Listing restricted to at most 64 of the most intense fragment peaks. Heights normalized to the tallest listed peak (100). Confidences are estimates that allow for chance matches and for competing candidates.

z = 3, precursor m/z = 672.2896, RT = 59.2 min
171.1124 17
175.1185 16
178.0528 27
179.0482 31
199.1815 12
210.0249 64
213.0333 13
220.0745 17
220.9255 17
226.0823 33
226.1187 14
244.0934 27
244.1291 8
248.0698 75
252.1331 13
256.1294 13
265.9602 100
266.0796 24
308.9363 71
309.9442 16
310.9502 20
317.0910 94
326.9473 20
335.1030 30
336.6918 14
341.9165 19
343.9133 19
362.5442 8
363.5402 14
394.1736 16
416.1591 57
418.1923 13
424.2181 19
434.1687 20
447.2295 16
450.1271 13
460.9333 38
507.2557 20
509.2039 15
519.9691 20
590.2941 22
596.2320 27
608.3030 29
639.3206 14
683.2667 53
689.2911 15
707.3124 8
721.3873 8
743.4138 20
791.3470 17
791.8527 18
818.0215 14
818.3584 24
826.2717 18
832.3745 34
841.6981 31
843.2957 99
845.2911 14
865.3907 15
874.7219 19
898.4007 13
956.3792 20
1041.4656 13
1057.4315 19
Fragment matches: y1 +C[Carbamidomethyl] = 179.0482, y2 +S = 266.0796, y3 +K = 394.1736, y4 +D = 509.2039, y5 +S = 596.2320, y6 +S = 683.2667, y7 +C[Carbamidomethyl] = 843.2957, y8 +I = 956.3792, y9 +T = 1057.4315, y15 2+ = 791.3470, b2 +SC[Carbamidomethyl] = 248.0698, b3 +S = 335.1030, b4 +V = 434.1687, b7 +PTG = 689.2911, y7-NH3 = 826.2717, y16-NH3 2+ = 832.3745, b3-H2O = 317.0910, b4-H2O = 416.1591, b11-H2O = 1041.4656, a2 = 220.0745, int(GPA) = 226.1187, int(DK) = 244.1291, int(PTG) = 256.1294, int(SSDK) = 418.1923, int(PTGPA) = 424.2181, int(C[Carbamidomethyl]SSD) = 450.1271, y15 2+ isotope = 791.8527
Assignment: SC[Carbamidomethyl]SVPTGPATTIC[Carbamidomethyl]SSDKSC[Carbamidomethyl]
Confidence in the match: 99%
Mods: carbamidomethylation on C2, carbamidomethylation on C13 and carbamidomethylation on C19; Chemical formula: C78H131N23O33S3; Share of listed intensity explained: 48%; Backbone bonds with an ion: 13 of 18; Cleavage: one end was not made by the enzyme; Order not shown by the fragments: S1-C2, P5-G7, P8-T10

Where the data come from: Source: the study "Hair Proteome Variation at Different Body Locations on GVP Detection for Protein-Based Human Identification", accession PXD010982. Sample species: Homo sapiens. Single hairs solubilised by ultrasonication in DTT/ammonium bicarbonate/sodium dodecanoate, alkylated, detergent removed by ethyl acetate extraction, spin-filter concentrated, trypsin digested; nano-LC C18 107-min gradient, Q Exactive Plus, positive mode, data-dependent top-10 HCD. The sample: material: hair. Proteolytic enzyme: trypsin. Peptides were fragmented with HCD.